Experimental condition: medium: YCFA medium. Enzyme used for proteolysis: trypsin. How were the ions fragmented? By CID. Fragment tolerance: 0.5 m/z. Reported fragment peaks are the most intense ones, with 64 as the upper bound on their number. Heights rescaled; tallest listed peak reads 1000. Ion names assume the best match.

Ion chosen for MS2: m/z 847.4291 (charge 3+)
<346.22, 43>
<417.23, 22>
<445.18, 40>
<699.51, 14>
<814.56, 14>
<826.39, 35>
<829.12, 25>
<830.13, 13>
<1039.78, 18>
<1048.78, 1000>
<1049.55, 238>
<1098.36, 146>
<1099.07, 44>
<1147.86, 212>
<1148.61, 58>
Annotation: 829.12 [y(15)++] | 1048.78 [y(19)++] | 1098.36 [y(20)++ +V] | 1147.86 [y(21)++ +V] | 346.22 [b(3) +VM[+15.9949]V] | 445.18 [b(4) +V] | 417.23 [a(4)]
Proposed peptides:
- VM[+15.9949]VVPDQVTDADMVILAHDISQK | low